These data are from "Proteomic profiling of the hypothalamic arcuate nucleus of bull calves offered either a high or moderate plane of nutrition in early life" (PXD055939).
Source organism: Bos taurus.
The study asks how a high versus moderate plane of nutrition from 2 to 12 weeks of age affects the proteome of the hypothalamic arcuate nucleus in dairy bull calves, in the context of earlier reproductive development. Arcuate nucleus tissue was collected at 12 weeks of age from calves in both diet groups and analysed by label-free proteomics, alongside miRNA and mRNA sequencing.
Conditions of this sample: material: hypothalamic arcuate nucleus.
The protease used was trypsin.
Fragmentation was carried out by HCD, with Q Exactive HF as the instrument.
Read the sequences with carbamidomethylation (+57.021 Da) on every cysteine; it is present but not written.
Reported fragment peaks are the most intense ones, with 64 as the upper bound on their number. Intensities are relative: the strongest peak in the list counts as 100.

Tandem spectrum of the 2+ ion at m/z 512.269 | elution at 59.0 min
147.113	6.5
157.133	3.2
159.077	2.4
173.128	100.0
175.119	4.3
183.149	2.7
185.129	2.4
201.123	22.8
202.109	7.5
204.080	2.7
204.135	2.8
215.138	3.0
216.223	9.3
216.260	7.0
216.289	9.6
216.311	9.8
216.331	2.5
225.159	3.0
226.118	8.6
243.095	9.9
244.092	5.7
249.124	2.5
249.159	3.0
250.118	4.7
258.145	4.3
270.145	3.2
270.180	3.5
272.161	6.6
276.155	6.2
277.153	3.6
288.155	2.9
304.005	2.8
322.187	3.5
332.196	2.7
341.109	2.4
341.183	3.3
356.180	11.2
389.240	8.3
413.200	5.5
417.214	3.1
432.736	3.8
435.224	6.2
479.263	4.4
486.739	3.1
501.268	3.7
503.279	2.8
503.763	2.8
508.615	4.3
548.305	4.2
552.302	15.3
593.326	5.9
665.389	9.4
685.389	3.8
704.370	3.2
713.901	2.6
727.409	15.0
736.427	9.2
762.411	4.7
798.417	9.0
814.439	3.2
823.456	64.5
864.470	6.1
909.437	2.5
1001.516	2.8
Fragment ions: y1 +K at 147.113; y2 +G at 204.135; y3 +Q at 332.196; y4 +F at 479.263; y7 +TAF at 798.417; b2 +PQ at 226.118
Candidates: {"PQTAFFQGK": "45%"}
Observed mass: 1022.523 Da